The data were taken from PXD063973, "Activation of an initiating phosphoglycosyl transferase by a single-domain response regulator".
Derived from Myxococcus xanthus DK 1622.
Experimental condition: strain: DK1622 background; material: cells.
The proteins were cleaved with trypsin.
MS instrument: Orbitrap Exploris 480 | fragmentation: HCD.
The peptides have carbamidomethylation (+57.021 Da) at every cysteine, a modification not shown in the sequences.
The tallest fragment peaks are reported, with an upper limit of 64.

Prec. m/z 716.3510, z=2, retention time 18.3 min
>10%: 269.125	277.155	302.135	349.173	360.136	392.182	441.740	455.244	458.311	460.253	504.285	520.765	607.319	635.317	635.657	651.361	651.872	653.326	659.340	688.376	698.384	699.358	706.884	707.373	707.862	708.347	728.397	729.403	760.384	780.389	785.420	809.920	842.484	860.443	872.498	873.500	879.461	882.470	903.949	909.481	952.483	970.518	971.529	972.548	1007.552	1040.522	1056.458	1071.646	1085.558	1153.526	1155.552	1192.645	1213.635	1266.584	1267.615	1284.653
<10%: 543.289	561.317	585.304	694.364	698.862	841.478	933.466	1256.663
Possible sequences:
1. YLDMPVQHVSDK, probability 0.90
Mods: none; Mass error: +0.7 ppm; Backbone bonds with an ion: 5 of 11; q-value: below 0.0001; Organism: Myxococcus xanthus; Order taken from the database: Y1-L2, P5-Q7, H8-V9, S10-K12
Interpreted peaks: 349.17 -> y3, 585.30 -> y5, 909.48 -> y8, 455.24 -> y8^2+, 1040.52 -> y9, 520.77 -> y9^2+, 1155.55 -> y10, 277.16 -> b2, 392.18 -> b3, 1153.53 -> b10-NH3, 302.14 -> internal-VSD, 561.32 -> internal-PVQHV
Probably co-isolated: ERLVTELENQAK (2+), giving 460.25 -> y4, 728.40 -> b6, 841.48 -> b7, 970.52 -> b8